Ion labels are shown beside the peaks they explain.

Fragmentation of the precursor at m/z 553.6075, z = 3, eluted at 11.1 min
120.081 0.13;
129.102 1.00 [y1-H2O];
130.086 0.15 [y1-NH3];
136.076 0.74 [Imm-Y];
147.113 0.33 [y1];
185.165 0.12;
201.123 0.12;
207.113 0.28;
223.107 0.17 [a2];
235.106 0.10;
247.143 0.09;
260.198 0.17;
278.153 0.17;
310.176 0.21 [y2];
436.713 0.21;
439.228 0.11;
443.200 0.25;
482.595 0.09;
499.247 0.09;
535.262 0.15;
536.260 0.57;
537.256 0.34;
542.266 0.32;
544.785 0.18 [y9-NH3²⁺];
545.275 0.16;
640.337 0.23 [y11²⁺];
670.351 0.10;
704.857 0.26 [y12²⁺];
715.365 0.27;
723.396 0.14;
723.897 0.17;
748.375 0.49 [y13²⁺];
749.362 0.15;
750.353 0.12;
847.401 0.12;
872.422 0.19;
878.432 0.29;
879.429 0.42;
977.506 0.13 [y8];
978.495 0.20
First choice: YSESSKEADRVPYK
Certainty: 90%
Molecular formula: C72H111N19O26 | Precursor mass error: +3.6 ppm | Matched intensity: 41% | Bond coverage: 6 of 13 | From protein: Chaperone protein DnaK (dnaK, F0RAD4) | Observed mass: 1657.801 Da | Order not shown by the fragments: S4-K6, E7-P12

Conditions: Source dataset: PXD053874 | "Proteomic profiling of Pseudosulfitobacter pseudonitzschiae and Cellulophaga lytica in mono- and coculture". Organisms in this study: Cellulophaga lytica and Pseudosulfitobacter pseudonitzschiae. Proteolysis: trypsin. Mass spectrometer Orbitrap Exploris 480, fragmentation HCD.